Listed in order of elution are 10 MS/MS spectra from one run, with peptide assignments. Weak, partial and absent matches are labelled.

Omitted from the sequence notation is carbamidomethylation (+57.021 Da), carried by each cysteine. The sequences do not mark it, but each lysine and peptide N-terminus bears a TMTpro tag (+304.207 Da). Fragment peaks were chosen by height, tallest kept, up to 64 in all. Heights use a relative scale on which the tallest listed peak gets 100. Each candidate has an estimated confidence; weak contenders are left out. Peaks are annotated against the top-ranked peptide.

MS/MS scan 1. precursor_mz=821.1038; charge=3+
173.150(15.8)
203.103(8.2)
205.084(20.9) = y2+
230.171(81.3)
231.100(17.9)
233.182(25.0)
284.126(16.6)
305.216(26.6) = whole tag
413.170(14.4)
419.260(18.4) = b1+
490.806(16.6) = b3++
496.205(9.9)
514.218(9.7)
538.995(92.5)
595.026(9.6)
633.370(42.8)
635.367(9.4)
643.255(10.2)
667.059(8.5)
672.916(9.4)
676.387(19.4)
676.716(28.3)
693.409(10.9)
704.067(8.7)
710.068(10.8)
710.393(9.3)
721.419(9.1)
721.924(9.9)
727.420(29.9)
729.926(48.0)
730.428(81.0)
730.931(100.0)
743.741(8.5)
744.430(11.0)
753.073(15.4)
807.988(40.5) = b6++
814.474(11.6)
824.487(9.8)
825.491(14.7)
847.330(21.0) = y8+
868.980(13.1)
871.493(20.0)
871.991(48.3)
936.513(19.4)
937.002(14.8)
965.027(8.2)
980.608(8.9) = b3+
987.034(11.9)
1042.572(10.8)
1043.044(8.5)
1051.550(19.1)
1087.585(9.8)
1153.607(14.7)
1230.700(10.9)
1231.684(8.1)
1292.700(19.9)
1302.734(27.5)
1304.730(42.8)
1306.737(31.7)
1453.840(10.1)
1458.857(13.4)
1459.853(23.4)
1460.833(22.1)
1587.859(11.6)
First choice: NKESKDPADETEAD
Est. probability: 90%

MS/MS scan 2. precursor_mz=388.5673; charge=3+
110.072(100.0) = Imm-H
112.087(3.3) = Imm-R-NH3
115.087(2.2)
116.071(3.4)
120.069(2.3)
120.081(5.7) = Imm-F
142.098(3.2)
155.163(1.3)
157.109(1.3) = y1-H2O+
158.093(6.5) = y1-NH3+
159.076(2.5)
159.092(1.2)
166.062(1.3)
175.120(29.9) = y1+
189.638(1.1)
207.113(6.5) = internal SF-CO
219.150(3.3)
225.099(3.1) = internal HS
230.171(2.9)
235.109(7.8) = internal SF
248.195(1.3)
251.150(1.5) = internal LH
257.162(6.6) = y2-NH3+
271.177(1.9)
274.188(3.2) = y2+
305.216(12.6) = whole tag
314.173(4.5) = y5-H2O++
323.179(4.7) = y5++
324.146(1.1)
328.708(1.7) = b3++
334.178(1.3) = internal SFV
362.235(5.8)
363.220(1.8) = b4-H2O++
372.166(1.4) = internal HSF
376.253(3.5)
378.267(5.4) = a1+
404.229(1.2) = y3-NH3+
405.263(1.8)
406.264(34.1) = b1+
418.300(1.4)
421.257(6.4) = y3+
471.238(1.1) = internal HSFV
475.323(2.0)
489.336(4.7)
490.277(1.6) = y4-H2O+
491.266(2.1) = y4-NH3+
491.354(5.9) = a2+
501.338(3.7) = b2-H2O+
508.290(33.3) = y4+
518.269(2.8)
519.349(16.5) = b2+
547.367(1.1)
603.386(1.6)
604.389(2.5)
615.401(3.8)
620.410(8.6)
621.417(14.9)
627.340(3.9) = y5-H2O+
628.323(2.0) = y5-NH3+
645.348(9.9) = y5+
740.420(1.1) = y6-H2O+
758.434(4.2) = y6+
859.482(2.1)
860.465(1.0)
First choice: TLHSFVR
Est. probability: 99%

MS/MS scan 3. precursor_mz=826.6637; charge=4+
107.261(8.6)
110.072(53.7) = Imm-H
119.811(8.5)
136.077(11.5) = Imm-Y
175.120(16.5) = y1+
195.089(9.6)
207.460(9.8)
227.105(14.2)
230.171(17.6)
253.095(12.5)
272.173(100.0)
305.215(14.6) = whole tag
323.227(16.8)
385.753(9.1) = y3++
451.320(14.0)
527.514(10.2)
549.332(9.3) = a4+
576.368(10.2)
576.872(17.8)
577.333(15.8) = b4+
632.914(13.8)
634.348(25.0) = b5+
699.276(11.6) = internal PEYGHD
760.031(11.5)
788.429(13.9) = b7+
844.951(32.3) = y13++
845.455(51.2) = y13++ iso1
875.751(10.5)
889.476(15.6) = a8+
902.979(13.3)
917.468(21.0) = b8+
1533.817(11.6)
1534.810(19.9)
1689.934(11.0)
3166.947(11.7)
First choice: GGSAGPGEPEYGHDPASGGIFSSDYKR
Est. probability: 90%

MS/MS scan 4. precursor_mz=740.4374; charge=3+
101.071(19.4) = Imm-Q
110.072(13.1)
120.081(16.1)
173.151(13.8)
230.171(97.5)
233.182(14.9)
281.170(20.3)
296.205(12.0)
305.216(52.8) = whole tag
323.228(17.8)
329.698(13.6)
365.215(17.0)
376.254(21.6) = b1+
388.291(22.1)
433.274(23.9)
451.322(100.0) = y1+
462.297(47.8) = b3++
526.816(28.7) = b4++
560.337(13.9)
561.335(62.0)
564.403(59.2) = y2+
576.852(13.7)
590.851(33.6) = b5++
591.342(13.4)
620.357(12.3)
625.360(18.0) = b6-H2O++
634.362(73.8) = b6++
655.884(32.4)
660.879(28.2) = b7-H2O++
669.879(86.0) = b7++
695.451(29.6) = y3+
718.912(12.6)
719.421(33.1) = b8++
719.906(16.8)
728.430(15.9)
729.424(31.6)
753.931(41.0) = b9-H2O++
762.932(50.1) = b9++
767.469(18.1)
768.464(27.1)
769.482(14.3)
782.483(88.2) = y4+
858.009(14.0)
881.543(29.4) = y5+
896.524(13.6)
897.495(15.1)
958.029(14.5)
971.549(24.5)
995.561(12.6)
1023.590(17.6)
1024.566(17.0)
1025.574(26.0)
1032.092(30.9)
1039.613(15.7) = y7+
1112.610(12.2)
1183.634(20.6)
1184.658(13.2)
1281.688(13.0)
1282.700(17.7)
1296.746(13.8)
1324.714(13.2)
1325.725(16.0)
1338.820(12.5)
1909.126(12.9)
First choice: AKDEQSAVSMLK
Est. probability: 99%

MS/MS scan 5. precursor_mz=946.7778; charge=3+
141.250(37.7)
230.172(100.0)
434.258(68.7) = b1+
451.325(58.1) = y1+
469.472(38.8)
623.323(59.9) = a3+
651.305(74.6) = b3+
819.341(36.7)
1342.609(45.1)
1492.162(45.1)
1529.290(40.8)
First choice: EGCPFCADDRPCFVQEDK
Est. probability: 60%
Competing matches: another sequence or form, probability 40%

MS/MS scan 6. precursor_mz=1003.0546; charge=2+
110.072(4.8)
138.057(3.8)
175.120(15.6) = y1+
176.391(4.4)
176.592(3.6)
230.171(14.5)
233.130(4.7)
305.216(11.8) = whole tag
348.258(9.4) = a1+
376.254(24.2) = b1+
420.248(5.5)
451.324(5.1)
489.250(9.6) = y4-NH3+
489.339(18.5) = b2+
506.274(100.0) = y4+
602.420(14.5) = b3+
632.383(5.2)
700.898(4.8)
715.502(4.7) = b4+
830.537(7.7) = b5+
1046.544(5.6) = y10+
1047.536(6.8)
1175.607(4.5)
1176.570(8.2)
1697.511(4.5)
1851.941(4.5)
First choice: AIILDEPTAGVDPYAR
Est. probability: 99%

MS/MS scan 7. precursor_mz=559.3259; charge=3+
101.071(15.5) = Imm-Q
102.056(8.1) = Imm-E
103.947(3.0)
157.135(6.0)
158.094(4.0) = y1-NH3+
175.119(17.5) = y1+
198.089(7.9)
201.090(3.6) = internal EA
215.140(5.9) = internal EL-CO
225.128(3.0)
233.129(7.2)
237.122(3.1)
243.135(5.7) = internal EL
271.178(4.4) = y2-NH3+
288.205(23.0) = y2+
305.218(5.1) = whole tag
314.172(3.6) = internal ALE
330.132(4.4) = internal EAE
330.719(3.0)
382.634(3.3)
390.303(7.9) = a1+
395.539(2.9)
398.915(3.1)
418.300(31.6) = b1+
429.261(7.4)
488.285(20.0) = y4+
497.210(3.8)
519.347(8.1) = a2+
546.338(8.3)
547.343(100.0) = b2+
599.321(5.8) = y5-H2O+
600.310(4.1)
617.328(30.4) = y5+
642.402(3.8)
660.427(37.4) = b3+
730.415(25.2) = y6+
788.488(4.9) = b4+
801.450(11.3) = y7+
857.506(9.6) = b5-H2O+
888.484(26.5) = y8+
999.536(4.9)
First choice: LELQSALEAEIR
Est. probability: 99%

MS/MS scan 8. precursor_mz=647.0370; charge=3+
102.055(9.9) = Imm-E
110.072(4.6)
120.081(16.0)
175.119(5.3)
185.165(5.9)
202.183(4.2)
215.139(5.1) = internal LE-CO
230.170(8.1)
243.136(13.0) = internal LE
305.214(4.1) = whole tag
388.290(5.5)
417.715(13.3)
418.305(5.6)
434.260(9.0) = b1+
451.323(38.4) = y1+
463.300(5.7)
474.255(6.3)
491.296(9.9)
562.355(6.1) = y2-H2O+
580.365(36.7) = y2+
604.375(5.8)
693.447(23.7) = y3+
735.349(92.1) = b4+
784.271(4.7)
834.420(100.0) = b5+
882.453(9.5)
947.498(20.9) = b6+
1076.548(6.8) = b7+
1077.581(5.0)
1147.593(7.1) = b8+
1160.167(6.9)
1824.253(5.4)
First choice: EEGDVLEAVLEK
Est. probability: 99%

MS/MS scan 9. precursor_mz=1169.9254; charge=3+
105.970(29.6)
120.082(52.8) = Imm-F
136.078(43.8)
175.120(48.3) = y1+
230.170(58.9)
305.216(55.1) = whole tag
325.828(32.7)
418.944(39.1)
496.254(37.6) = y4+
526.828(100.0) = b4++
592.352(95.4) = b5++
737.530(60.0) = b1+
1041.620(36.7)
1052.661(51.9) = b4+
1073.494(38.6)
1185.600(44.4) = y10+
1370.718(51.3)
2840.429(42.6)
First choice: KSPMMPENAENEGDALLQFTAEFSSR
Est. probability: 60%
Competing matches: another sequence or form, probability 40%

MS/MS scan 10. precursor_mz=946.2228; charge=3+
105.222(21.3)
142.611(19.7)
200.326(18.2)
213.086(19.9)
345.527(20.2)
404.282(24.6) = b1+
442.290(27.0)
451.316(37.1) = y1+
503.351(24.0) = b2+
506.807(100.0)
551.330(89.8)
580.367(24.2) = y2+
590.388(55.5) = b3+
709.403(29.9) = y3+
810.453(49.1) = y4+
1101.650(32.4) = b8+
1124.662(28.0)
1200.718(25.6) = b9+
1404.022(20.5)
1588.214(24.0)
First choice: VVSPLTEAVLGETLLTVTEEK
Est. probability: 90%

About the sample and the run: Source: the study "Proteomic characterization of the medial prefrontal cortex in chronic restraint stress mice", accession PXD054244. Sample species: Mus musculus. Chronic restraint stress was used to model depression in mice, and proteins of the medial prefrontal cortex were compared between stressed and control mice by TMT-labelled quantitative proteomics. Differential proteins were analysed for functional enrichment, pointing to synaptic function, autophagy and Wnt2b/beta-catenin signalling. Conditions of this sample: material: medial prefrontal cortex. The proteins were cleaved with trypsin. The peptides were measured on Orbitrap Fusion Lumos.